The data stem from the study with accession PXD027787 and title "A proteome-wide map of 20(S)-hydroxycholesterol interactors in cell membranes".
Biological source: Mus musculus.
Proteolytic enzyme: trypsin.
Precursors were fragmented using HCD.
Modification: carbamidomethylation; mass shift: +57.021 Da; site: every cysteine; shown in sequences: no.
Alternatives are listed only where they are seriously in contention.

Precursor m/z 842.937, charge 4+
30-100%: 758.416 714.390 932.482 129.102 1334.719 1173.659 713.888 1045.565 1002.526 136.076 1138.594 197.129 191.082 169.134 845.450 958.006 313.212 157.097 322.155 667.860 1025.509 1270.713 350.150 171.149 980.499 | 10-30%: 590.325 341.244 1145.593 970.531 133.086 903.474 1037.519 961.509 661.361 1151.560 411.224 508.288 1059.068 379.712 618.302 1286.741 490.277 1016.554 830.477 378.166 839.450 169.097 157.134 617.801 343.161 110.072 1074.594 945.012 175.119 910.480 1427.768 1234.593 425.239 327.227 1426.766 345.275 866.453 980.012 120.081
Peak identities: {"H immonium": 110.072, "F immonium": 120.081, "a1": 129.102, "b1": 157.097, "PA internal": 169.097, "y1": 175.119, "LDN internal": 343.161, "y7^2": 379.712, "b4-18": 490.277, "b4": 508.288, "y5": 590.325, "b11-18^2": 617.801, "b11-18^2 13C": 618.302, "y6": 661.361, "y7": 758.416, "y15^2": 830.477, "y8": 845.450, "b7": 866.453, "y9": 932.482, "y17^2": 945.012, "y18-64^2": 970.531, "b8": 980.499, "y18^2": 1002.526, "b9": 1037.519, "y10": 1045.565, "y19^2": 1059.068, "b10": 1151.560, "y11": 1173.659, "b11-18": 1234.593, "y12": 1286.741}
Sequence: [+43.0058]-IITHPNFNGNTLDNDIM[+15.9949]LIKLSSPATLNSR (moderate)